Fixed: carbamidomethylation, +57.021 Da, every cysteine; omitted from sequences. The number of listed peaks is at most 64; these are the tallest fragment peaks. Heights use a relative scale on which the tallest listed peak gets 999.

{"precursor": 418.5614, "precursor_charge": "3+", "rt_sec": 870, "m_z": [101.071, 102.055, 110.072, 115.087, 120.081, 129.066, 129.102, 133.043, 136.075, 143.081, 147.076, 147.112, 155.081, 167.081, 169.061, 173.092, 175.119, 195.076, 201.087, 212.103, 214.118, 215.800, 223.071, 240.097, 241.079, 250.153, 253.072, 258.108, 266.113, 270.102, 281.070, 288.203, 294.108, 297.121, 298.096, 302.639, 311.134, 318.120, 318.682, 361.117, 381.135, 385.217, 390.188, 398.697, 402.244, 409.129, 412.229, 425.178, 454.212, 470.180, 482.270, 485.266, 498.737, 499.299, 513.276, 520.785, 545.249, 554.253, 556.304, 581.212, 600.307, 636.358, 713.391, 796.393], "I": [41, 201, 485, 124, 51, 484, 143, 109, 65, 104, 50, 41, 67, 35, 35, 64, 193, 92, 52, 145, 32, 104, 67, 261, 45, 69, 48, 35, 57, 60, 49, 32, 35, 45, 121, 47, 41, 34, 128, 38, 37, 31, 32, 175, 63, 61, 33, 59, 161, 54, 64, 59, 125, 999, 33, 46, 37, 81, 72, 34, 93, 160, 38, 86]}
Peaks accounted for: 175.119 [y1 +R], 485.266 [y9^2+], 520.785 [y10^2+ +A], 556.304 [y11^2+ +A], 143.081 [b2 +AA], 214.118 [b3 +A], 115.087 [a2], 102.055 [imm. E]
Suggested sequence: AAAAAANGVPERR
Conf.: highly likely, 90%
Also possible: nothing close
Formula: C51H88N20O17
Calculated mass: 1252.6636 Da
Cleavages seen: 4 of 12
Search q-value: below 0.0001
Species: Echinococcus multilocularis
Residues the ladder does not order: A5-R12
Probably mixed in: EQAECHPNIR/3 at m/z 418.53, with 258.108 [b2], 288.203 [y2], 402.244 [y3], 499.299 [y4], 636.358 [y5], 796.393 [y6]

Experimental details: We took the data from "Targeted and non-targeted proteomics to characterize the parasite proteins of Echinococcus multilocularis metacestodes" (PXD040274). The analysed material came from Echinococcus multilocularis. Enzyme: trypsin. Fragmentation by HCD.